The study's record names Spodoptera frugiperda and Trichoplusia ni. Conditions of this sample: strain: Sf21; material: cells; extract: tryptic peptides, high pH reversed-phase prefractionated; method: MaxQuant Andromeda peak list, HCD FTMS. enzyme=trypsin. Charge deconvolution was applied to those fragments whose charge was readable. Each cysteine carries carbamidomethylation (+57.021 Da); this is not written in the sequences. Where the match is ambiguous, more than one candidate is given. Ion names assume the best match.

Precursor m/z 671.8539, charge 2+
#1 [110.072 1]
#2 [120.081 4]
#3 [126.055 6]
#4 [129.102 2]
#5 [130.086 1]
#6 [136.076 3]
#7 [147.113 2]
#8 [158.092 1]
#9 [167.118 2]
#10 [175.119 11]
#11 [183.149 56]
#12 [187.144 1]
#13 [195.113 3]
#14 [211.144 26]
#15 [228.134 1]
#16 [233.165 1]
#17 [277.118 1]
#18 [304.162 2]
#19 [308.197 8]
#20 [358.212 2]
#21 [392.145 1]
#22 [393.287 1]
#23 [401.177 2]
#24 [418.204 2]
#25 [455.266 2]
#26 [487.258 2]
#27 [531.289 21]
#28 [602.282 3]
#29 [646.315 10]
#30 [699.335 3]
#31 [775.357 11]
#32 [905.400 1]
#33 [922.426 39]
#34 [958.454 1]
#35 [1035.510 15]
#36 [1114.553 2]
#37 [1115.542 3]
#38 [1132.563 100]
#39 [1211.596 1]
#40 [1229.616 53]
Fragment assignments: imm. F 120.081, y1-NH3 158.092, internal PP-CO 167.118, y1 175.119, a2 183.149, internal PP 195.113, b2 211.144, internal LN 228.134, internal FE 277.118, y2 304.162, b3 308.197, internal PIF 358.212, internal FED 392.145, y3-NH3 401.177, y3 418.204, internal PPIF 455.266, internal PIFE 487.258, y4 531.289, internal PIFED 602.282, y5 646.315, internal PPIFED 699.335, y6 775.357, y7-NH3 905.400, y7 922.426, y8 1035.510, y9-H2O 1114.553, y9-NH3 1115.542, y9 1132.563, y10-H2O 1211.596, y10 1229.616
Leading candidate: LPPIFEDLNER, probability 0.99
Mods: none
Molecular formula: C61H95N15O19
Precursor mass error: +0.3 ppm
Intensity explained: 95%
Neutral mass: 1341.693 Da
Residues the ladder does not order: none